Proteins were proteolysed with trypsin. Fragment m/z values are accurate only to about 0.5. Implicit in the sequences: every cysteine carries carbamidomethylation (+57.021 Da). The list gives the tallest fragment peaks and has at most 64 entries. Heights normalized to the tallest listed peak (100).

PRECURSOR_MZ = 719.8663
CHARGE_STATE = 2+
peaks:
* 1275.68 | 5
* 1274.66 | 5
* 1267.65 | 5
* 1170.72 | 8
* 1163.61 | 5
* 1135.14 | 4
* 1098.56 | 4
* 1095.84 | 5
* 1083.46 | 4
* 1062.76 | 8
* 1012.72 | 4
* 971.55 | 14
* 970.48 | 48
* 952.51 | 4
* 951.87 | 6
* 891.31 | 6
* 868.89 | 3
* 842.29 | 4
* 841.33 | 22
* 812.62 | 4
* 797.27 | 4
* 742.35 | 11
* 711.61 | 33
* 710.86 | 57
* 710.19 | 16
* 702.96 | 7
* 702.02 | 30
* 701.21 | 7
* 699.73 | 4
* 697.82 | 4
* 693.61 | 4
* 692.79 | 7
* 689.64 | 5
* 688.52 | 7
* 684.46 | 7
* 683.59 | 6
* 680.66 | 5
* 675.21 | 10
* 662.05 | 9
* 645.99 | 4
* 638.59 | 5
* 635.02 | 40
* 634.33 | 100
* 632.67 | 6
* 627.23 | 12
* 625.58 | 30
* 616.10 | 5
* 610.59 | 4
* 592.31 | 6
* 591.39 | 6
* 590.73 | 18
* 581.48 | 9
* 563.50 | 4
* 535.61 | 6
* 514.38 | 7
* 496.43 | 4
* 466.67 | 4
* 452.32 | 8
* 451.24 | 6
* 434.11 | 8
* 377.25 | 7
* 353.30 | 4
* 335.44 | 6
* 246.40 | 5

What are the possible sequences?
GNPTVEVDLHTEK
Confidence: 0.99

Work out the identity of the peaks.
377.25  y3+
514.38  y4+
627.23  y5+
742.35  y6+
841.33  y7+
970.48  y8+
1170.72  y10+
1267.65  y11+
634.33  y11++
1062.76  b10+
1163.61  b11+
952.51  y8-H2O+
625.58  y11-H2O++
353.30  b4-NH3+
451.24  b5-H2O+
452.32  b5-NH3+
1274.66  b12-H2O+
710.86  parent-H2O++
842.29  y7+ M+1
971.55  y8+ M+1

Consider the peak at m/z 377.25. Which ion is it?
The peak at m/z 377.25 is assigned to y3+, which represents the last 3 residues (TEK), charge 1+.

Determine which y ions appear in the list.
y3, y4, y5, y6, y7, y8, y10 and y11.

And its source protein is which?
phosphopyruvate hydratase (M408DRAFT_9009, A0A0C3B9L0), residues 16 to 28.